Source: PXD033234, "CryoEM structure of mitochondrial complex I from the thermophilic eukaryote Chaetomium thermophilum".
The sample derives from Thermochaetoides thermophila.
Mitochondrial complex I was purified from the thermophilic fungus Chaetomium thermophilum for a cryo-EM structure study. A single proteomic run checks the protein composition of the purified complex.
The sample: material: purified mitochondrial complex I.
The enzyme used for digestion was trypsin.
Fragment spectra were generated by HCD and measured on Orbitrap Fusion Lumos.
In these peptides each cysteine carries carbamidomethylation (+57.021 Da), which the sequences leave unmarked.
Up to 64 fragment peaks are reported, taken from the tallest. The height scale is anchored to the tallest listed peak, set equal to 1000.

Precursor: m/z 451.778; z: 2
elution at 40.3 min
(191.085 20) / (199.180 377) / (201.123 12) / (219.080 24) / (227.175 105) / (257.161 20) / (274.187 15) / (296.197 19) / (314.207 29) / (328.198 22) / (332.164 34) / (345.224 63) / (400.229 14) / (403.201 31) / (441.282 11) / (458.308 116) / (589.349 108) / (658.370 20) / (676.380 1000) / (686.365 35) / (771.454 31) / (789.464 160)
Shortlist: {"LLSMLAVR": 0.99}
Mods: none | Chemical formula: C40H75N11O10S | Monoisotopic mass: 901.5419 Da | Share of listed intensity explained: 98% | Backbone bonds with an ion: 6 of 7 | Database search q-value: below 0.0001 | Protein: J domain-containing protein (CTHT_0059270, G0SD81) | Protein's organism: Chaetomium thermophilum
Peak assignments:
(191.085 20) [int(SM-CO)] / (199.180 377) [a2] / (201.123 12) [int(LS)] / (219.080 24) [int(SM)] / (227.175 105) [b2] / (257.161 20) [y2-NH3] / (274.187 15) [y2] / (296.197 19) [b3-H2O] / (314.207 29) [b3] / (328.198 22) [y3-NH3] / (332.164 34) [int(LSM)] / (345.224 63) [y3] / (400.229 14) [?] / (403.201 31) [int(SMLA)] / (441.282 11) [y4-NH3] / (458.308 116) [y4] / (589.349 108) [y5] / (658.370 20) [y6-H2O] / (676.380 1000) [y6] / (686.365 35) [?] / (771.454 31) [y7-H2O] / (789.464 160) [y7]